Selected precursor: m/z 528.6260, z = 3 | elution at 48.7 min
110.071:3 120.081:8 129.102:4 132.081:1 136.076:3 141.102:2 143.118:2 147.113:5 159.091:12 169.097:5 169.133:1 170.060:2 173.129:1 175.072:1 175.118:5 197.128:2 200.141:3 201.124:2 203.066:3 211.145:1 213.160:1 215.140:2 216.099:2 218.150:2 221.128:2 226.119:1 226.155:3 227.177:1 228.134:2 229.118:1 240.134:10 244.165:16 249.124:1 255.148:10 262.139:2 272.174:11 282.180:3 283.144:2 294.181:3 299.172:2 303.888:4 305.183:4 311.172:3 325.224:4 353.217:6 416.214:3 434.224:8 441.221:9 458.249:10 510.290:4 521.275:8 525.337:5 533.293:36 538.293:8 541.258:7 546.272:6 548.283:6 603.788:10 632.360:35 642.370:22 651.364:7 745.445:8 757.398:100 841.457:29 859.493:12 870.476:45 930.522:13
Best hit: SDVPAAIANIVVESAK (confidence 0.99)
Mods: none; Theoretical neutral mass: 1582.8566 Da; Error: -0.3 ppm; Backbone bonds with an ion: 11 of 15; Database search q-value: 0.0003; Protein match: 6-phosphogluconolactonase (PPAR00522_LOCUS5963, A0A7S0UUJ4); Position in protein: 110-125; Observed mass: 1582.856 Da; Stretches of unproven order: S1-D2, V3-A6
Annotated peaks:
m/z 129.102: y1-H2O
m/z 147.113: y1
m/z 175.072: a2
m/z 200.141: y2-H2O
m/z 201.124: y2-NH3
m/z 203.066: b2
m/z 218.150: y2
m/z 240.134: int(PAA)
m/z 299.172: int(IAN)
m/z 305.183: y3
m/z 353.217: int(PAAI)
m/z 416.214: y4-H2O
m/z 434.224: y4
m/z 533.293: y5
m/z 541.258: b6
m/z 632.360: y6
m/z 745.445: y7
m/z 859.493: y8
m/z 930.522: y9

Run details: Sample source (organism): Polytomella sp. SAG 198.80. Total cell proteins stacked in 12% SDS-PAGE, in-gel trypsin digestion; nanoLC-MS/MS on Ultimate 3000 RSLCnano with C18 column (80 min gradient) and Q Exactive HF; label-free MS1 quantification. The sample: strain: SAG 198.80; material: cells; medium: HBP medium with butyrate (1 gC/L); time: exponential growth phase. Protease: trypsin. Measurements were performed with Q Exactive HF as the instrument.